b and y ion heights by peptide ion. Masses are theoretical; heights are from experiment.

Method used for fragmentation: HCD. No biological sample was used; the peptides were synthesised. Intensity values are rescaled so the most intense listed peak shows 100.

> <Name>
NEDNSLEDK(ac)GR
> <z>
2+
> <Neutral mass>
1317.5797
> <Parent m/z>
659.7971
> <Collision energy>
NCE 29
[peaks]
(175.119 10) y1
(232.140 24) y2
(244.093 56) b2
(359.120 18) b3
(402.246 54) y3
(473.163 6) b4
(517.273 53) y4
(560.195 10) b5
(646.315 92) y5
(759.400 55) y6
(846.432 53) y7
(960.474 45) y8
(1075.501 100) y9

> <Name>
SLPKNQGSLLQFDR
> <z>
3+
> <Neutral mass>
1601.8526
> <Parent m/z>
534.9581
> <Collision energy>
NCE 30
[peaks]
(175.119 20) y1
(201.123 34) b2
(283.140 3) y4++
(290.146 6) y2
(339.682 6) y5++
(363.201 3) b7++
(406.717 2) b8++
(437.214 35) y3
(468.251 10) y8++
(565.273 67) y4
(653.349 12) y11++
(678.357 45) y5
(701.875 100) y12++
(725.394 21) b7
(791.441 12) y6
(812.426 5) b8
(878.473 6) y7
(925.510 5) b9
(935.495 9) y8
(1063.553 5) y9
(1177.596 15) y10

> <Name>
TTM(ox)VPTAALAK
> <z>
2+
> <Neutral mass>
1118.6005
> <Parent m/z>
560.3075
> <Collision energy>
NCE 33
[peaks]
(147.113 4) y1
(203.103 7) b2
(218.150 5) y2
(331.234 6) y3
(336.208 4) y7++
(350.138 16) b3
(402.271 5) y4
(449.206 2) b4
(473.308 4) y5
(574.356 4) y6
(671.409 100) y7
(770.477 22) y8
(917.512 13) y9

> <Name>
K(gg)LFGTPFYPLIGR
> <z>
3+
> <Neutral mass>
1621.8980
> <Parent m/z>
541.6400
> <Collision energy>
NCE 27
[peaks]
(232.140 2) y2
(278.184 34) y5++
(345.224 8) y3
(356.229 1) b2
(359.716 10) y6++
(379.713 5) b6++
(453.248 2) b7++
(458.309 9) y4
(481.777 6) y8++
(503.298 2) b3
(534.779 1) b8++
(555.361 100) y5
(560.319 1) b4
(661.367 17) b5
(718.425 17) y6
(758.420 3) b6
(865.493 4) y7
(905.488 36) b7
(962.546 2) y8
(1068.551 8) b8

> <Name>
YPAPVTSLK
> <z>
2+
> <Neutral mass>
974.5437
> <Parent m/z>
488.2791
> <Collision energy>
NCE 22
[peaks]
(261.123 25) b2
(332.160 19) b3
(358.221 12) y7++
(406.747 100) y8++
(644.398 44) y6
(715.435 44) y7
(812.488 19) y8

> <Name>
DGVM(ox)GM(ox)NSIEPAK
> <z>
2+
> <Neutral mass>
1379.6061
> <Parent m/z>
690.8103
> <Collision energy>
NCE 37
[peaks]
(147.113 23) y1
(173.056 8) b2
(218.150 19) y2
(272.124 29) b3
(315.203 100) y3
(419.159 4) b4
(444.245 14) y4
(476.181 1) b5
(555.252 1) y10++
(557.329 4) y5
(623.216 1) b6
(644.361 7) y6
(758.404 10) y7
(905.440 2) y8
(962.461 9) y9
(1109.497 2) y10

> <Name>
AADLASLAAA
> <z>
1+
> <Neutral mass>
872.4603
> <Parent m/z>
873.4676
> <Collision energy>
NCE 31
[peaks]
(143.081 23) b2
(161.092 9) y2
(232.129 13) y3
(258.108 100) b3
(371.193 83) b4
(442.230 61) b5
(529.262 74) b6
(642.346 51) b7
(713.383 24) b8

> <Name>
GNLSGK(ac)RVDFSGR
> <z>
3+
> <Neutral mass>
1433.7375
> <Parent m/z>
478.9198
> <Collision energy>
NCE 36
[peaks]
(172.072 35) b2
(175.119 11) y1
(232.140 1) y2
(285.156 3) b3
(319.172 6) y3
(372.188 4) b4
(418.722 7) y7++
(466.241 35) y4
(503.775 6) y8++
(532.286 61) y9++
(575.802 100) y10++
(581.268 14) y5
(632.344 33) y11++
(680.336 13) y6

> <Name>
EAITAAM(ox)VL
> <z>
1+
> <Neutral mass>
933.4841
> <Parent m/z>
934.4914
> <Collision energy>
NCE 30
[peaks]
(201.087 47) b2
(314.171 24) b3
(378.206 40) y3
(415.219 26) b4
(449.243 22) y4
(486.256 56) b5
(557.293 100) b6
(704.328 66) b7

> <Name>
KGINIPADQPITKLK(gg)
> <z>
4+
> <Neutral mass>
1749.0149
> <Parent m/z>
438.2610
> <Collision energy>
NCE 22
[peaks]
(261.156 6) y1
(271.845 1) y6+++
(299.208 2) b3
(312.197 5) b6++
(374.240 4) y2
(405.229 2) b8++
(407.263 19) y6++
(408.903 30) y10+++
(413.251 60) b4
(469.259 2) b9++
(471.293 2) y7++
(502.335 4) y3
(526.335 58) b5
(528.806 1) y8++
(564.325 5) y9++
(603.382 30) y4
(612.851 100) y10++
(694.425 3) b7
(716.466 3) y5
(809.452 3) b8
(813.519 21) y6
(937.510 1) b9
(1056.605 2) y8

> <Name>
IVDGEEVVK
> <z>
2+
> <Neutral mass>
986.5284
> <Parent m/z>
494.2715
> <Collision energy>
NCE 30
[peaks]
(147.113 8) y1
(213.160 21) b2
(246.181 8) y2
(328.187 2) b3
(345.250 5) y3
(474.292 5) y4
(603.335 1) y5
(660.356 18) y6
(775.383 100) y7
(874.452 22) y8

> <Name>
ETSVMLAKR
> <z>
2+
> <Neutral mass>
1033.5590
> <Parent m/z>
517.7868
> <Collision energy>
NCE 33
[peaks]
(175.119 20) y1
(231.098 8) b2
(303.214 8) y2
(309.691 10) y5++
(318.130 4) b3
(359.226 6) y6++
(374.251 32) y3
(402.742 15) y7++
(417.198 2) b4
(453.265 12) y8++
(487.335 50) y4
(618.376 100) y5
(717.444 25) y6
(804.476 56) y7
(905.524 4) y8

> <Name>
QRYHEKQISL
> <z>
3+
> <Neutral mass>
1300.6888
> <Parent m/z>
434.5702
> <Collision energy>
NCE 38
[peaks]
(110.071 43) Imm-H
(132.102 90) y1
(219.134 54) y2
(285.167 40) b2
(293.148 27) b4++
(357.670 32) b5++
(421.717 63) b6++
(448.230 27) b3
(485.746 79) b7++
(542.288 6) b8++
(585.289 81) b4
(714.332 100) b5
(842.427 28) b6
(970.485 5) b7